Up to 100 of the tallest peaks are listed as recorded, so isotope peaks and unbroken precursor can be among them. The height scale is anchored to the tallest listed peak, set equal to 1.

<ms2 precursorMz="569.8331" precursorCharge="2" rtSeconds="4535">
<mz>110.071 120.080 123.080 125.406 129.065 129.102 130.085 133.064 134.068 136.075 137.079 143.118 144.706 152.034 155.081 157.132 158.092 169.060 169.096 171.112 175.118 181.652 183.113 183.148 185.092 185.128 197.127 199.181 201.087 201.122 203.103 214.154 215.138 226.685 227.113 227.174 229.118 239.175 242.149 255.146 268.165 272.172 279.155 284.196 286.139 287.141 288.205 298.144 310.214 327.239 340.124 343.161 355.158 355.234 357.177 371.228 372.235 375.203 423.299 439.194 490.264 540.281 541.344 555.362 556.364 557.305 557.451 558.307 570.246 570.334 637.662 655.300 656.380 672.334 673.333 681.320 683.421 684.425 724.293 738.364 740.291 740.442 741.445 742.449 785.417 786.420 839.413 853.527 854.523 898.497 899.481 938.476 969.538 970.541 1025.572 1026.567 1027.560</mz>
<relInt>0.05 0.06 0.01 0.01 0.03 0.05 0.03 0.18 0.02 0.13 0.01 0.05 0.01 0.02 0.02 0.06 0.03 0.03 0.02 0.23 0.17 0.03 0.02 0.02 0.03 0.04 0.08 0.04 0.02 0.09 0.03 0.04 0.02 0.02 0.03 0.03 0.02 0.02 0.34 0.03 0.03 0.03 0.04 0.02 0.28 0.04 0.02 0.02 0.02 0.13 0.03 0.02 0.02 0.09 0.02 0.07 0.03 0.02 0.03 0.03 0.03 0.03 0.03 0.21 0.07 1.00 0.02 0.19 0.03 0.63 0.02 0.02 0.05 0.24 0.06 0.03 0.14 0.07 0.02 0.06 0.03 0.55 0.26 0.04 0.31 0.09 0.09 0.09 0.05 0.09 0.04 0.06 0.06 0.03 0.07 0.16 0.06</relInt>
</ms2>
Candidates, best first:
#1 LGDLGGAPAVLR | 99%
Mods: none; Molecular formula: C50H87N15O15; Calculated monoisotopic mass: 1137.6506 Da; Error: +0.9 ppm; Bond coverage: 8 of 11; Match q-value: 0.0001; Source protein: Probable para-aminobenzoate synthase component I PABD (pabB, O05591); Species: Mycobacterium tuberculosis; Order not fixed by the main ion series: G6-A7, P8-V10
Peak labels:
| m/z | ion |
|---|---|
| 175.118 | y1 |
| 288.205 | y2 |
| 555.362 | y5 |
| 683.421 | y7 |
| 740.442 | y8 |
| 853.527 | y9 |
| 1025.572 | y11 |
| 171.112 | b2 |
| 286.139 | b3 |
| 158.092 | y1-NH3 |
| 143.118 | a2 |
| 268.165 | int PAV |
| 284.196 | int AVL |
| 343.161 | int GDLG |
| 287.141 | b3 13C |
| 556.364 | y5 13C |
| 684.425 | y7 13C |
| 741.445 | y8 13C |
| 742.449 | y8 13C2 |
| 854.523 | y9 13C |
Likely interfering peptide: LGALLDPAVDR, charge 2, m/z 570.32; its peaks: b3 242.149, b4 355.234, y5 557.305, y6 672.334, y7 785.417, y8 898.497, y9 969.538

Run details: Source species: Mycobacterium tuberculosis H37Rv. Cleavage enzyme: trypsin. The mass spectrometer was Orbitrap Eclipse.